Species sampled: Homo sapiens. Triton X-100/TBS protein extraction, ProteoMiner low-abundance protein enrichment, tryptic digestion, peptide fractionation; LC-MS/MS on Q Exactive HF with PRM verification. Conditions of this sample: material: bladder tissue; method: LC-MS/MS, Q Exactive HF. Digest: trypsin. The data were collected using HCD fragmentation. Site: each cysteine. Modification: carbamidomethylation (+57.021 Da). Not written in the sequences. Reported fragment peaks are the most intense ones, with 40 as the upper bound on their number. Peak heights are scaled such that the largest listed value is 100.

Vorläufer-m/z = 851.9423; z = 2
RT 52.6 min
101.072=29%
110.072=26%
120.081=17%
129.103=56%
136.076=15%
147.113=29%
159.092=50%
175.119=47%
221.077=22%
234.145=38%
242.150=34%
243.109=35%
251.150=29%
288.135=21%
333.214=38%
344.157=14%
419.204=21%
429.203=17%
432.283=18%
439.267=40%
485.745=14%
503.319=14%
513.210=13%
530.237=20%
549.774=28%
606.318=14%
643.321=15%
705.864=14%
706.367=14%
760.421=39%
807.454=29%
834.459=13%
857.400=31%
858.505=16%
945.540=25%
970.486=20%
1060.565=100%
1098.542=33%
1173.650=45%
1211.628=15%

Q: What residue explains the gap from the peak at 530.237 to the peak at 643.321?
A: The distance between the peaks is 113.084, which fits the residue mass of leucine or isoleucine (L/I), 113.084.

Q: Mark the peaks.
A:
y1 +K	147.113
y2 +S	234.145
y3 +V	333.214
y4 +V	432.283
y5 +A	503.319
y8 +LNQ	858.505
y9 +S	945.540
y10 +N[+0.9840]	1060.565
y11 +L	1173.650
b2 +WT	288.135
b4 +NQ	530.237
b5 +L	643.321
y1-H2O	129.103
b4-NH3	513.210
internal TNQ	344.157
immonium Q	101.072
immonium W	159.092

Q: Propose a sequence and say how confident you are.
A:
#1 WTNQLN[+0.9840]SLNQAVVSK, confident

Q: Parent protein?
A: COP9 signalosome complex subunit 2 (COPS2, P61201), residues 427 to 441.

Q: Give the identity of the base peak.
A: m/z 1060.565 = y10; the last 10 residues (NSLNQAVVSK), charge 1+.